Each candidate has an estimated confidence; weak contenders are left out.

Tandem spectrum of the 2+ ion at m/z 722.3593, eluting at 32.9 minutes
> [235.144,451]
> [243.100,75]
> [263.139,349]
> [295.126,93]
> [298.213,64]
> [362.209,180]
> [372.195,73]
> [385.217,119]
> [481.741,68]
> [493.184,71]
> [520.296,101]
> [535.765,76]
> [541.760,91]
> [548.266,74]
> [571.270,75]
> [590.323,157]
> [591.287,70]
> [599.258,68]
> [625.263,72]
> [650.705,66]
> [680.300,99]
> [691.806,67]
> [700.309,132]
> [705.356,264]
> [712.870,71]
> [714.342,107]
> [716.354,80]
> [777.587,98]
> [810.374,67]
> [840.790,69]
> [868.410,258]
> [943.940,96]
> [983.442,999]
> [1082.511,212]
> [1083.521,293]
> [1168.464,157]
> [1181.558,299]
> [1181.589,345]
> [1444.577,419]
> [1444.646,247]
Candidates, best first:
  YVVVDYDTSGGLR (99%)
Mods: none
Precursor error: -0.1 ppm
Intensity explained: 53%
Bond coverage: 6 of 12
Protein: 33 kDa chaperonin (hslO, B8GYL6)
Location: 85-97
Observed mass: 1442.704 Da
Marked peaks:
m/z 235.14: a2+
m/z 263.14: b2+
m/z 298.21: int. VVV
m/z 362.21: b3+
m/z 385.22: y4-NH3+
m/z 541.76: y10++
m/z 590.32: y6+
m/z 591.29: y11++
m/z 705.36: y7+
m/z 868.41: y8+
m/z 983.44: y9+
m/z 1082.51: y10+
m/z 1181.59: y11+

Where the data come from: Taxonomy: Caulobacter vibrioides NA1000. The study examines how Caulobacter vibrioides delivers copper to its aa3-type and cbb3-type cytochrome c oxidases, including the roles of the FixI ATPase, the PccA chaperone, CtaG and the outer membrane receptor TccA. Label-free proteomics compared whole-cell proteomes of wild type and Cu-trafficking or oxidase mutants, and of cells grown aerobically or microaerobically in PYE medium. Sample details: strain: NA1000; material: whole cells. Proteolytic enzyme: trypsin. Spectrometer: timsTOF Pro.